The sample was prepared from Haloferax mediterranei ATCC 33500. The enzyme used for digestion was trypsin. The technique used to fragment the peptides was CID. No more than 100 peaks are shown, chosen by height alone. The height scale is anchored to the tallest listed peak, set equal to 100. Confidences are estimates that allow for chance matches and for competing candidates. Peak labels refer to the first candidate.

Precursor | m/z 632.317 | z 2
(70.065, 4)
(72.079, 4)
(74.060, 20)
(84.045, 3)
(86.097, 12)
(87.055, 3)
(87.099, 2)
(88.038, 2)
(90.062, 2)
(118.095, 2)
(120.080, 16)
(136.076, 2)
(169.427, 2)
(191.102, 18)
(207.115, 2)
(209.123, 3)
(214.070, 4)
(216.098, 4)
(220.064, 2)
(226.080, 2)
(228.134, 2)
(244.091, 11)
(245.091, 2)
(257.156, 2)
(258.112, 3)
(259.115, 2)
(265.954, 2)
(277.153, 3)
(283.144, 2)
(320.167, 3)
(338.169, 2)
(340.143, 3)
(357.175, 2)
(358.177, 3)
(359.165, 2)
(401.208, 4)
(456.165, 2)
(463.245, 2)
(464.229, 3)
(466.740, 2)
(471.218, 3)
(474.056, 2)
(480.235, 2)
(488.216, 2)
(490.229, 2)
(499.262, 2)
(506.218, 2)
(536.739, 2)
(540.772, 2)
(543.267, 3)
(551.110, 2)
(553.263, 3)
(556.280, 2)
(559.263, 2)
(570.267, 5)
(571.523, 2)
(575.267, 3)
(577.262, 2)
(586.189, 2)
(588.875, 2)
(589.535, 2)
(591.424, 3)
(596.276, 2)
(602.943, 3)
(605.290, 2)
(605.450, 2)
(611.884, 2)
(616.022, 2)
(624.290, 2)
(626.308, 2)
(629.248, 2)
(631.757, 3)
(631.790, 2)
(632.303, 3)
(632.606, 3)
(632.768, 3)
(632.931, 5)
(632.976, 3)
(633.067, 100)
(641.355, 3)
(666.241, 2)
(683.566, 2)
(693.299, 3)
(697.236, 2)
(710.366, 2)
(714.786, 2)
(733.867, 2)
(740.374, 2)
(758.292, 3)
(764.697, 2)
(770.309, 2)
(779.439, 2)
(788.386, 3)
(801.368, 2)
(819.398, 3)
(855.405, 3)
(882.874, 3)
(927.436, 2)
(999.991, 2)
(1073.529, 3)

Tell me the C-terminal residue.
A, alanine.

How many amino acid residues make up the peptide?
12 residues long.

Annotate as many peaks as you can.
mz,ion
191.10,y2 +TA
338.17,y3 +F
244.09,b2 +NE
357.18,b3 +L
471.22,b4 +N
1073.53,b10
506.22,y5-H2O
577.26,y6-H2O
226.08,b2-H2O
553.26,b5-NH3
87.06,a1
216.10,a2
72.08,immonium V
74.06,immonium T
84.05,immonium E-H2O
86.10,immonium L/I
88.04,immonium D
120.08,immonium F
87.10,immonium L/I M+1

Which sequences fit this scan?
NELNVVADAFTA (99%)